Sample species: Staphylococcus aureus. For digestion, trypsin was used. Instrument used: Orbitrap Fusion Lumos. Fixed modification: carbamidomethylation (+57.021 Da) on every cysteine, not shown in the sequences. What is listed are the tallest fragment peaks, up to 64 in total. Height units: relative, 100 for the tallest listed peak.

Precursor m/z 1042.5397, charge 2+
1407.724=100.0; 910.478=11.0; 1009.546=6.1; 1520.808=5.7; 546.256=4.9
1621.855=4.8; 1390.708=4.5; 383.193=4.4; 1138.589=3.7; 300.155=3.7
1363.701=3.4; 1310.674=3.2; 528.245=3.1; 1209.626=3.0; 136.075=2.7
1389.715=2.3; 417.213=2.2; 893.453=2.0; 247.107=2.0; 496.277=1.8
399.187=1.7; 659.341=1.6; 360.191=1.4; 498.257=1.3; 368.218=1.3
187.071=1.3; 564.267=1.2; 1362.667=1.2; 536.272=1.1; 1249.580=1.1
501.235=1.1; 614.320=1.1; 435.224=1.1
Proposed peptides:
- EGLYTIPTAEVPLTNFYR (99%)
Mods: none
Elemental formula: C97H146N22O29
Explained intensity: 87%
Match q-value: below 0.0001
Order not shown by the fragments: E1-G2, P12-R18
Assignments:
1407.724=100.0 y12; 910.478=11.0 y7; 1009.546=6.1 y8; 1520.808=5.7 y13; 546.256=4.9 b5-18
1621.855=4.8 y14; 1390.708=4.5 y12-17; 383.193=4.4 ?; 1138.589=3.7 y9; 300.155=3.7 b3
1363.701=3.4 ?; 1310.674=3.2 y11; 528.245=3.1 ?; 1209.626=3.0 y10; 136.075=2.7 imm Y
1389.715=2.3 y12-18; 417.213=2.2 ?; 893.453=2.0 y7-17; 247.107=2.0 ?; 496.277=1.8 ?
399.187=1.7 internal PTAE; 659.341=1.6 b6-18; 360.191=1.4 ?; 498.257=1.3 internal PTAEV; 368.218=1.3 ?
187.071=1.3 b2; 564.267=1.2 b5; 1362.667=1.2 ?; 536.272=1.1 a5; 1249.580=1.1 ?
501.235=1.1 ?; 614.320=1.1 ?; 435.224=1.1 internal GLYT